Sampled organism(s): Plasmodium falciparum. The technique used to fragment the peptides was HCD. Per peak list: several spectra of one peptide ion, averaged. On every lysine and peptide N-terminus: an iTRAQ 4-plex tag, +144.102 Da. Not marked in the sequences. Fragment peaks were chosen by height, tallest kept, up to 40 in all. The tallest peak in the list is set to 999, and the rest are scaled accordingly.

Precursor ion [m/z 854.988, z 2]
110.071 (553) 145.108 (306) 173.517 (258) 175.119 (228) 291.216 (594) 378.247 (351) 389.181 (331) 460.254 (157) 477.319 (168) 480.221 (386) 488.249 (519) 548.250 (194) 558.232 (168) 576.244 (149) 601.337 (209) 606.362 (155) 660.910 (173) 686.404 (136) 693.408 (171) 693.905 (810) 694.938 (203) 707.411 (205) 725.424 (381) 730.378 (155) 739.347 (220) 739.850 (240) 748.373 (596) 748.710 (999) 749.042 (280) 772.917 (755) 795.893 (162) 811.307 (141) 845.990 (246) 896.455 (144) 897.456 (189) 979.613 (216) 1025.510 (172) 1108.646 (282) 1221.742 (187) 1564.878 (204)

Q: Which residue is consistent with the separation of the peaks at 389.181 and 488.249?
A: Peak-to-peak difference 99.068; matches valine (V), residue mass 99.068.

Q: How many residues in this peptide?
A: 11 amino acid residues.

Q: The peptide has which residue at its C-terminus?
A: K (lysine).

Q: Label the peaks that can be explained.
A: 145.108 cleaved tag, 291.216 y1, 378.247 y2, 389.181 b2, 460.254 a3, 477.319 y3, 488.249 b3, 601.337 b4, 606.362 y4, 660.910 y9++, 707.411 y5, 725.424 y10++, 730.378 b5, 845.990 precursor-H2O++, 979.613 y6, 1108.646 y7, 1221.742 y8

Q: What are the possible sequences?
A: DEVIEKTEVSK
Confidence: secure, 99%

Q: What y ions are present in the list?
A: y1, y2, y3, y4, y5, y6, y7, y8, y9 and y10.

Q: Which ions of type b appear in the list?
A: b2, b3, b4 and b5.

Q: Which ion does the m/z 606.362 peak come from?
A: m/z 606.362: y4, the last 4 residues (EVSK), charge 1+.